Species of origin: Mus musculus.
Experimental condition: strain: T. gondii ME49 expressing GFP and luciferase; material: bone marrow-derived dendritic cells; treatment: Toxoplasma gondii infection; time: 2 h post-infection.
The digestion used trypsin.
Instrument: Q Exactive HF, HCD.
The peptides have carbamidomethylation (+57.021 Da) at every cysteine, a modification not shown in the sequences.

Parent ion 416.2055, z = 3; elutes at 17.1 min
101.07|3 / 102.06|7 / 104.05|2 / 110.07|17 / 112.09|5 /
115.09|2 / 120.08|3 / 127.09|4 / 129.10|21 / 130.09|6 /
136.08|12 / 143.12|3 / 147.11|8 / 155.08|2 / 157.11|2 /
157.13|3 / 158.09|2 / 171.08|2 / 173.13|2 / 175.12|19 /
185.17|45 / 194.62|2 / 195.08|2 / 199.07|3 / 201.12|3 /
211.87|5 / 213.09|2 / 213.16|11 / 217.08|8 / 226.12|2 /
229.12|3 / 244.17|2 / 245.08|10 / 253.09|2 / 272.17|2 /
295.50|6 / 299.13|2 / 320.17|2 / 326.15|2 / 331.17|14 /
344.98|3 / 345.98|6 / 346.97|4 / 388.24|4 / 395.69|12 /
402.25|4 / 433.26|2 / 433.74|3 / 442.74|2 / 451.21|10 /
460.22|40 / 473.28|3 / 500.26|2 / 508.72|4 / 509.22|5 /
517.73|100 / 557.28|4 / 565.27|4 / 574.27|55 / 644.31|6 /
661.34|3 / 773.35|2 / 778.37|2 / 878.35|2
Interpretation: VLDEESGEGRR
Match confidence: 99%
Other candidates: none in contention
Modifications: none
Molecular formula: C49H83N17O21
Error: -0.2 ppm
Explained intensity: 72%
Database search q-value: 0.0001
Observed mass: 1245.595 Da
Order taken from the database: S6-E8, G9-R10
Fragment ions:
101.07|3 <?> / 102.06|7 <E immonium> / 104.05|2 <?> / 110.07|17 <?> / 112.09|5 <R-NH3 immonium> /
115.09|2 <?> / 120.08|3 <?> / 127.09|4 <?> / 129.10|21 <?> / 130.09|6 <?> /
136.08|12 <?> / 143.12|3 <?> / 147.11|8 <?> / 155.08|2 <?> / 157.11|2 <y1-H2O> /
157.13|3 <?> / 158.09|2 <y1-NH3> / 171.08|2 <?> / 173.13|2 <?> / 175.12|19 <y1> /
185.17|45 <a2> / 194.62|2 <y3 2+> / 195.08|2 <?> / 199.07|3 <internal-ES-H2O> / 201.12|3 <internal-LD-CO> /
211.87|5 <?> / 213.09|2 <?> / 213.16|11 <b2> / 217.08|8 <internal-ES> / 226.12|2 <?> /
229.12|3 <internal-LD> / 244.17|2 <?> / 245.08|10 <internal-DE> / 253.09|2 <?> / 272.17|2 <?> /
295.50|6 <?> / 299.13|2 <?> / 320.17|2 <?> / 326.15|2 <?> / 331.17|14 <y6 2+> /
344.98|3 <?> / 345.98|6 <?> / 346.97|4 <?> / 388.24|4 <y3> / 395.69|12 <y7 2+> /
402.25|4 <?> / 433.26|2 <?> / 433.74|3 <?> / 442.74|2 <?> / 451.21|10 <y8-H2O 2+> /
460.22|40 <y8 2+> / 473.28|3 <?> / 500.26|2 <y4-NH3> / 508.72|4 <y9-H2O 2+> / 509.22|5 <y9-NH3 2+> /
517.73|100 <y9 2+> / 557.28|4 <y5-NH3> / 565.27|4 <y10-H2O 2+> / 574.27|55 <y10 2+> / 644.31|6 <y6-NH3> /
661.34|3 <y6> / 773.35|2 <y7-NH3> / 778.37|2 <?> / 878.35|2 <?>